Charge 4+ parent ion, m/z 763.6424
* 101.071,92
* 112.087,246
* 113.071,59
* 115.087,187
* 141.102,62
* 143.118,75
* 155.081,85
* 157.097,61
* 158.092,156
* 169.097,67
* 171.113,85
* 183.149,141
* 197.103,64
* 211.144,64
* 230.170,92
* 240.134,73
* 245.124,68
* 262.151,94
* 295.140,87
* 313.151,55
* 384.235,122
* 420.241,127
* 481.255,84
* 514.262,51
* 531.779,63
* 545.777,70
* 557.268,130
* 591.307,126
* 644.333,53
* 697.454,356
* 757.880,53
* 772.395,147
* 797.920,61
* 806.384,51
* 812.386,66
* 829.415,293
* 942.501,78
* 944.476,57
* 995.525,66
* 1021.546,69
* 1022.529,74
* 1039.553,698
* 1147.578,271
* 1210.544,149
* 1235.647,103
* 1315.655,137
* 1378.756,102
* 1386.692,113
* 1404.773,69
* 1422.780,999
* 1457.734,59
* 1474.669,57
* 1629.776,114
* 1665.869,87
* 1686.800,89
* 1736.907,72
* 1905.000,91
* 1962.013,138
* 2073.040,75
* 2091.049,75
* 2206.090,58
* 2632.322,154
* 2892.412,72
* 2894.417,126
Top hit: [TMTpro]-DGGGVRDEGPAAAGDGLGRPLGPTPSQSR
Chance of being right: 99%
Mods: a TMTpro tag on the N-terminus
Formula: C120[13C]7H208N40[15N]2O45
Explained intensity: 78%
Backbone bonds with an ion: 17 of 28
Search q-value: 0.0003
From protein: Solute carrier family 12 member 2 (SLC12A2, P55011)
Species: Homo sapiens
Residues the ladder does not order: V5-R6, P10-A11, L17-R19, P23-Q27, S28-R29
Peak labels: 101.071: Q immonium | 112.087: R-NH3 immonium | 141.102: int(PA-CO) | 143.118: int(GL-CO) | 155.081: int(GP) | 157.097: int(GV) | 158.092: y1-NH3 | 169.097: int(PA) | 171.113: int(GL) | 183.149: int(PL-CO) | 211.144: int(PL) | 240.134: int(PAA) | 245.124: y2-NH3 | 262.151: y2 | 295.140: int(PSQ-H2O) | 313.151: int(PSQ) | 384.235: int(GLGR) | 420.241: b1 | 481.255: b7^2 | 545.777: b8^2 | 557.268: y5-NH3 | 591.307: b4 | 757.880: b14^2 | 772.395: y7 | 797.920: y16^2 | 806.384: b15-H2O^2 | 812.386: y8-NH3 | 829.415: y8 | 942.501: y9 | 944.476: b7-NH3 | 1021.546: y10-H2O | 1022.529: y10-NH3 | 1039.553: y10 | 1235.647: y12-NH3 | 1315.655: b11 | 1386.692: b12 | 1404.773: y14-H2O | 1422.780: y14 | 1457.734: b13 | 1629.776: b15 | 1665.869: y17 | 1686.800: b16 | 1736.907: y18 | 1905.000: y20 | 1962.013: y21 | 2073.040: y22-H2O | 2091.049: y22 | 2206.090: y23 | 2632.322: y28

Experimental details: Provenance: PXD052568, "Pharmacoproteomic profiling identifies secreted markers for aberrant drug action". Taxonomy: Homo sapiens. Recorded for this sample: strain: HepaRG. The digesting enzyme was trypsin.